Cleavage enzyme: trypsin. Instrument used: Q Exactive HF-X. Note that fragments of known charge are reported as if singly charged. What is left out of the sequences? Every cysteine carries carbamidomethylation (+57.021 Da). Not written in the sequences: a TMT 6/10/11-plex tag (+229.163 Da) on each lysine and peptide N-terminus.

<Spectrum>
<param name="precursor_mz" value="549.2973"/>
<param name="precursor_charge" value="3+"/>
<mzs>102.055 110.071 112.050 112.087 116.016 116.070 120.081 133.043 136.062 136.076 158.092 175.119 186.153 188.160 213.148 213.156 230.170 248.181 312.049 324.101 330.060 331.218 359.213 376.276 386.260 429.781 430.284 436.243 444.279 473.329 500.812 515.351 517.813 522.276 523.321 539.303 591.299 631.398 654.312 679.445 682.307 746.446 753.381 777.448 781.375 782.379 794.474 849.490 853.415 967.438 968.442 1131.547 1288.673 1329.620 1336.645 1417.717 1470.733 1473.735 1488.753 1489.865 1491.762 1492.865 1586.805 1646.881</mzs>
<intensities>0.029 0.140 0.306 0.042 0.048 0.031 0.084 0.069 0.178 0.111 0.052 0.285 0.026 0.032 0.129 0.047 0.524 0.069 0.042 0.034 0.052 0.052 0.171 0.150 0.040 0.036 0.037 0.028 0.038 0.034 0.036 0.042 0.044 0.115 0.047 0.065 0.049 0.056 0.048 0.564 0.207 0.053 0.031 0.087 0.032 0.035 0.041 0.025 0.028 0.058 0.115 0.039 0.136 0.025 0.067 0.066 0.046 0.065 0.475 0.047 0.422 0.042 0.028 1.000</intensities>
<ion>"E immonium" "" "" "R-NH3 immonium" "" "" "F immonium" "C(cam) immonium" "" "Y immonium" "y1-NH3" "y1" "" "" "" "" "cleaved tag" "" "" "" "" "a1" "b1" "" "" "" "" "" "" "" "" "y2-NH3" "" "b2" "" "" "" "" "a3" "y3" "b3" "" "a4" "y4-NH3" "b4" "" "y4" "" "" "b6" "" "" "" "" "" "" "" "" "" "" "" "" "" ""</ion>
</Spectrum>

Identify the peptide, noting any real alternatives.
{"EYCVADFKR": "99%"}

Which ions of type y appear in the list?
y1, y3 and y4.

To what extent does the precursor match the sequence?
Computed m/z 549.2973, giving +0.1 ppm error.